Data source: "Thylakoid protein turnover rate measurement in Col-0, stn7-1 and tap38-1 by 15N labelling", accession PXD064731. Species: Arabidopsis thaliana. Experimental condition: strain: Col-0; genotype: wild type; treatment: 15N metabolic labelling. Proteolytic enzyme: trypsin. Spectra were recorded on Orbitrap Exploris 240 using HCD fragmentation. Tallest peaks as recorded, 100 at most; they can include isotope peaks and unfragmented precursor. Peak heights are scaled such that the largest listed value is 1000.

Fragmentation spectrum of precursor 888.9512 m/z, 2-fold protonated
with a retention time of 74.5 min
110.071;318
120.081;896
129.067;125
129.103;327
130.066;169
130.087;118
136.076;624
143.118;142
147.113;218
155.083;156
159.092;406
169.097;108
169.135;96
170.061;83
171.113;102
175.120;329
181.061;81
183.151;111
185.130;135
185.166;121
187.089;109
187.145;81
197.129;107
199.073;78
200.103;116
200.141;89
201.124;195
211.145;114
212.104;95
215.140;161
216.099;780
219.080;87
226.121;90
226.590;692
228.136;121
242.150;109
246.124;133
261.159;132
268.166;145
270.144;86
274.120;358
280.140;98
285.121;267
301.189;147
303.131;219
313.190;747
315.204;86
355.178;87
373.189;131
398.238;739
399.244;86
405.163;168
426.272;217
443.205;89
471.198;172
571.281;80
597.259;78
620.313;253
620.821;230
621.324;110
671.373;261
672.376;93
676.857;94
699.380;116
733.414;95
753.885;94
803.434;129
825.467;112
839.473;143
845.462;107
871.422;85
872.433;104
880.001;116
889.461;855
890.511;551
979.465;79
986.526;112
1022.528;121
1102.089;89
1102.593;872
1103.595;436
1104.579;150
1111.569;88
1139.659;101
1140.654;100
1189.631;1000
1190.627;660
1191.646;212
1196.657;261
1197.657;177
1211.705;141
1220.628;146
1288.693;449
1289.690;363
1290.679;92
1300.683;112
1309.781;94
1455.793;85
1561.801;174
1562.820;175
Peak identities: {"175.120": "y1 +R", "1102.593": "y9", "1189.631": "y10 +S", "1288.693": "y11 +V", "1561.801": "y13 +SW", "216.099": "b2 +SQ", "303.131": "b3 +S", "199.073": "b2-17", "285.121": "b3-18", "471.198": "b4-18", "355.178": "internal-SWV-18", "373.189": "internal-SWV", "159.092": "imm. W", "1103.595": "y9 isotope", "1190.627": "y10 isotope", "1289.690": "y11 isotope"}
Peptide call: SQSWVSPDWLTTLTR
Chance of being right: 0.99
Modifications: none
Chemical formula: C80H121N21O25
Monoisotopic mass: 1775.8842 Da
Bonds covered: 6 of 14
Measured neutral mass: 1775.888 Da
Residues the ladder does not order: S1-Q2, P7-T14